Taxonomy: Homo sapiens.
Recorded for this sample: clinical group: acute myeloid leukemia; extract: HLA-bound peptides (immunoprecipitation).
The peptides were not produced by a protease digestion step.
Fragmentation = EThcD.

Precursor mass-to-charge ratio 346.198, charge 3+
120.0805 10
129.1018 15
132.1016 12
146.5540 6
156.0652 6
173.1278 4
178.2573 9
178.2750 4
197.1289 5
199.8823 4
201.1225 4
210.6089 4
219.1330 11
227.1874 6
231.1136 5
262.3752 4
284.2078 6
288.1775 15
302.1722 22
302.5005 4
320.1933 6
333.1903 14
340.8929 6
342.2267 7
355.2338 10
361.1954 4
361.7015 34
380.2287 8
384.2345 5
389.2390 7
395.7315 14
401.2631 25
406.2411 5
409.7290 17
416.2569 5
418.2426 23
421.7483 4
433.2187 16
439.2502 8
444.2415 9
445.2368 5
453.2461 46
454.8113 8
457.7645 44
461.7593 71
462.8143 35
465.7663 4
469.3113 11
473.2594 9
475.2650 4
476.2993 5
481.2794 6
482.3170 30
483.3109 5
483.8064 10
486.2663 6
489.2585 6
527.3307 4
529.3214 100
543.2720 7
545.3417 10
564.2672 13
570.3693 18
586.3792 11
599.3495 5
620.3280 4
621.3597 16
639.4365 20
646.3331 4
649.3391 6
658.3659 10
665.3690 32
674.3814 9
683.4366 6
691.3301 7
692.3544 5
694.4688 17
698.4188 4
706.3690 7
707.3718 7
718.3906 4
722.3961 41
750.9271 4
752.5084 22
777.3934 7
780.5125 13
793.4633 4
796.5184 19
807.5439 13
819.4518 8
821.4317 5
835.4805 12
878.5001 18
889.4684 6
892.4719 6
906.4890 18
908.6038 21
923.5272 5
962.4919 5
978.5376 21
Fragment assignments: y1 (132.1016), y2 (219.1330), y4 (389.2390), y5 (545.3417), y6 (674.3814), z5 (529.3214), z6 (658.3659), z7 (821.4317), z8 (892.4719), b7^2 (409.7290), b8^2 (453.2461), c3 (380.2287), c5 (665.3690), c5^2 (333.1903), c6 (722.3961), c6^2 (361.7015), c7 (835.4805), c7^2 (418.2426), c8^2 (461.7593), y2-H2O (201.1225), y5-H2O (527.3307), b8-H2O^2 (444.2415)
Suggested sequence: KAYERGISL [very high, 99%]
Modifications: none
Molecular formula: C46H77N13O14
Theoretical neutral mass: 1035.5713 Da
Intensity explained: 38%
Bond coverage: 8 of 8
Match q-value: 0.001
Protein match: Pre-mRNA-splicing factor SYF1 (XAB2, Q9HCS7)
Protein positions: 539-547
Taxon: Homo sapiens